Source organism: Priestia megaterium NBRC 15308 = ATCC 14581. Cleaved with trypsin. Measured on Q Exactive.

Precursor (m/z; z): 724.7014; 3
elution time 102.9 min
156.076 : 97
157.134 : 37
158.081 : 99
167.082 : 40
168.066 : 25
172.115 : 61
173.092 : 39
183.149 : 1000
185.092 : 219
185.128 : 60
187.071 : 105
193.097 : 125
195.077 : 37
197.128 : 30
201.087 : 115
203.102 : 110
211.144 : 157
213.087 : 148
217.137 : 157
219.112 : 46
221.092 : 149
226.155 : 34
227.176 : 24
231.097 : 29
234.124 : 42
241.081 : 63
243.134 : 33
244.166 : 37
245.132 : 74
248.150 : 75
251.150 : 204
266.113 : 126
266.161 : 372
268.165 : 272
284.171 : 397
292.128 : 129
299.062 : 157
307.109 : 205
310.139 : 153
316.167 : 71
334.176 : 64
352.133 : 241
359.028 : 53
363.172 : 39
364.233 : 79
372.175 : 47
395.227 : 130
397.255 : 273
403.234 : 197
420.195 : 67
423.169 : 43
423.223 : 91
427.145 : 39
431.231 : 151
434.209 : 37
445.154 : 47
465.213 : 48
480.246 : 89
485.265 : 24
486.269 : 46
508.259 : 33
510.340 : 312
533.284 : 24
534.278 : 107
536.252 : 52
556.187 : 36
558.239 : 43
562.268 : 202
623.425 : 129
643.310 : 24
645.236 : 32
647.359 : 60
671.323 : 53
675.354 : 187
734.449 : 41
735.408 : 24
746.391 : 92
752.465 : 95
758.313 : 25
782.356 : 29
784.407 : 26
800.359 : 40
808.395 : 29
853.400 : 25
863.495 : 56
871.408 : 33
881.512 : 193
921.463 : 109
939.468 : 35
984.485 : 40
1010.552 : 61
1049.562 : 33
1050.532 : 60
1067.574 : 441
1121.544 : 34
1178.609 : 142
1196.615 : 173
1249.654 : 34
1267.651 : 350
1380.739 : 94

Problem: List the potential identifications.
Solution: ETPIGYMLAEGEEEILLHK (99%)

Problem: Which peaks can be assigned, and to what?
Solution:
a2	203.102
b2-18	213.087
b2	231.097
y2-18	266.161
PIG internal	268.165
y2	284.171
b3-18	310.139
MLA internal	316.167
IGY internal	334.176
GYM internal	352.133
LLH internal	364.233
EEI internal	372.175
y3	397.255
b4-18	423.223
PIGY internal	431.231
EGEE internal	445.154
IGYM internal	465.213
b5-18	480.246
y4	510.340
PIGYM internal	562.268
y5	623.425
b6-18	643.310
PIGYML internal	675.354
y6-18	734.449
y6	752.465
y7-18	863.495
y7	881.512
y8	1010.552
y9-18	1049.562
y9	1067.574
y10-18	1178.609
y10	1196.615
y11	1267.651
y12	1380.739

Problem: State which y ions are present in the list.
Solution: y2, y3, y4, y5, y6, y7, y8, y9, y10, y11 and y12.

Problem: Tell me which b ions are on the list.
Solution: b2.

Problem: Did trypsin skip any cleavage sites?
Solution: None.